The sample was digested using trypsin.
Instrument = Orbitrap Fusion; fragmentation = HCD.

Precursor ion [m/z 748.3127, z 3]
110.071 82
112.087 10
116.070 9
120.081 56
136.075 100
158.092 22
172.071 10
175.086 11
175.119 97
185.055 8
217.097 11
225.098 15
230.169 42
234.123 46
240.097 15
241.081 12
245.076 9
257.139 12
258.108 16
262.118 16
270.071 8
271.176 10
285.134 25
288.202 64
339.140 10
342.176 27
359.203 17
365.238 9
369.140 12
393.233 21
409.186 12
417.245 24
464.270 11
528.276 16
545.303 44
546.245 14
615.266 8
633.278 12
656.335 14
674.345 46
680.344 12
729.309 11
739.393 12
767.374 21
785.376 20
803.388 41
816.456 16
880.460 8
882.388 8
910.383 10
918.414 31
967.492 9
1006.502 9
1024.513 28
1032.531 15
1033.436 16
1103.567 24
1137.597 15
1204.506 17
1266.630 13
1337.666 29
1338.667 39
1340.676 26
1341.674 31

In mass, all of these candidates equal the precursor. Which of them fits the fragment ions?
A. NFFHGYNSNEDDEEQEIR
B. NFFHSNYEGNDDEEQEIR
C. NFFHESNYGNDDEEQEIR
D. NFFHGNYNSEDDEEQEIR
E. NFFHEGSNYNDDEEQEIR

Candidate B, NFFHSNYEGNDDEEQEIR. Matching the b and y ions to the spectrum gives 11 for A, 14 for B, 12 for C, 11 for D and 11 for E.

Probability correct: 0.99
Explained peaks:
110.071 → H immonium
112.087 → R-NH3 immonium
120.081 → F immonium
136.075 → Y immonium
158.092 → y_1-NH3
172.071 → int. GN
175.119 → y_1
225.098 → int. HS
234.123 → a_2
240.097 → int. EQ-H2O
245.076 → int. DE
257.139 → int. FH-CO
258.108 → int. EQ
262.118 → b_2
271.176 → y_2-NH3
285.134 → int. FH
288.202 → y_2
339.140 → int. HSN
409.186 → b_3
417.245 → y_3
528.276 → y_4-NH3
545.303 → y_4
546.245 → b_4
615.266 → b_5-H2O
633.278 → b_5
656.335 → y_5-H2O
674.345 → y_5
729.309 → b_6-H2O
785.376 → y_6-H2O
803.388 → y_6
882.388 → a_7
910.383 → b_7
918.414 → y_7
1033.436 → y_8
1204.506 → y_10